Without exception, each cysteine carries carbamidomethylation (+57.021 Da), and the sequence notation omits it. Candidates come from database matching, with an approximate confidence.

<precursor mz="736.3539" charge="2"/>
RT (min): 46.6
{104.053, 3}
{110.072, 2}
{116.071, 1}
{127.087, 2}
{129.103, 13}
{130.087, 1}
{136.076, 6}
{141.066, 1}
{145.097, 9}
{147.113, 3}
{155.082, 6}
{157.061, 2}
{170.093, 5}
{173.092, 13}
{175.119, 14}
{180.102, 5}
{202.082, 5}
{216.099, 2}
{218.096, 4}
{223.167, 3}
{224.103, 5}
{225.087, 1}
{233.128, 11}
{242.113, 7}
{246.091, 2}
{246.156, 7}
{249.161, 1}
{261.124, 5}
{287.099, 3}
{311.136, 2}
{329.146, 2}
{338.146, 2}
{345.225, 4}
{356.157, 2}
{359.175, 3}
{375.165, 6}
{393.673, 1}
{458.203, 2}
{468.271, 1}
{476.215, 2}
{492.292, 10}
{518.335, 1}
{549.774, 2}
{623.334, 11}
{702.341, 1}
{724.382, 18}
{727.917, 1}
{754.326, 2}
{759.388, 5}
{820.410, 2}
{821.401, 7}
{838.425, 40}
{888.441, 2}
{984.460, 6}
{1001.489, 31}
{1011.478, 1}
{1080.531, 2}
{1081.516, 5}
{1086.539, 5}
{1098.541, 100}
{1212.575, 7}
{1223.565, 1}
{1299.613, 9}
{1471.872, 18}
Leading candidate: ATSNPYNTMFVAR
Reliability: 99%
Other contenders: n/a
Calculated mass: 1470.6925 Da; Mass error: +0.5 ppm; Explained intensity: 77%; Precursor neutral mass: 1470.693 Da
Fragment matches: imm(M) 104.053, imm(Y) 136.076, a2 145.097, b2-H2O 155.082, b2 173.092, y1 175.119, int(SN) 202.082, int(NT) 216.099, int(PY-CO) 233.128, b3-H2O 242.113, y2 246.156, int(PY) 261.124, y3 345.225, b4-H2O 356.157, int(NPY) 375.165, int(PYNT) 476.215, y4 492.292, y9 2+ 549.774, y5 623.334, y6 724.382, int(PYNTMF) 754.326, y7-H2O 820.410, y7-NH3 821.401, y7 838.425, y8-NH3 984.460, y8 1001.489, y9-H2O 1080.531, y9-NH3 1081.516, y9 1098.541, y10 1212.575, y11 1299.613

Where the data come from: Organism: Schistosoma mansoni. Sample details: material: esophageal fragment; time: adult, 45 days after mouse infection. Cleavage enzyme: trypsin.